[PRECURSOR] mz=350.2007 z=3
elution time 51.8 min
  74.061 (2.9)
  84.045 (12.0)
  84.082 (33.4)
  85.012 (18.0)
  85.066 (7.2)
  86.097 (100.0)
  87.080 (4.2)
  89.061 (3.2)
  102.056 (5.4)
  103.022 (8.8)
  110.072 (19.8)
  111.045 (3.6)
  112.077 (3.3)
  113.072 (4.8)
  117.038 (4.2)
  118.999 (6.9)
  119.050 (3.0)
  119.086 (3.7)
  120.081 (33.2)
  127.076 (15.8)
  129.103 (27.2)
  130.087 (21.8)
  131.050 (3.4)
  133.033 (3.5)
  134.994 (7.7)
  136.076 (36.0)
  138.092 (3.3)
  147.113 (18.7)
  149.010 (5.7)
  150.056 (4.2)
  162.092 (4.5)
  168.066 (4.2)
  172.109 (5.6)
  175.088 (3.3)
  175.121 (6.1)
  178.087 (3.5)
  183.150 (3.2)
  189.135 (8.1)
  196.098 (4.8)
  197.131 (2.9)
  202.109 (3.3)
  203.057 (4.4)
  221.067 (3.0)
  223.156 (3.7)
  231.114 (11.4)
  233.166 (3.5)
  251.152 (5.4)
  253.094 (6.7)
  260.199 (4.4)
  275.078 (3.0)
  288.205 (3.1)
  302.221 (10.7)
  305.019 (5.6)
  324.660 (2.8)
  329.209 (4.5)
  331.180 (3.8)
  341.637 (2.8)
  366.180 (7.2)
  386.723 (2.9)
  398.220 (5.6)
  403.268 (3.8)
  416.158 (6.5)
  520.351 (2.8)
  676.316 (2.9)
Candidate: LYDHLFIK
ID confidence: very strong, 99%
Mods: none
Monoisotopic mass: 1047.5753 Da
Mass error: +4.7 ppm
Share of listed intensity explained: 59%
Bonds covered: 5 of 7
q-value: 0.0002
Measured neutral mass: 1047.580 Da
Stretches of unproven order: L1-Y2, L5-F6
Interpreted peaks: 74.06 [y1++] | 84.08 [imm K-NH3] | 86.10 [imm L/I] | 110.07 [imm H] | 120.08 [imm F] | 129.10 [y1-H2O+] | 130.09 [y1-NH3+] | 136.08 [imm Y] | 147.11 [y1+] | 223.16 [int(HL-CO)] | 251.15 [int(HL)] | 253.09 [int(DH)] | 260.20 [y2+] | 329.21 [y5++] | 366.18 [int(DHL)] | 386.72 [y6++] | 398.22 [int(HLF)] | 416.16 [int(YDH)] | 520.35 [y4+]

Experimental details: Species listed for the study: Candidatus Kuenenia stuttgartensis and Candidatus Brocadia sapporoensis. The sample: material: enrichment culture biomass. The peptides result from digestion with trypsin. Setup: Q Exactive, HCD.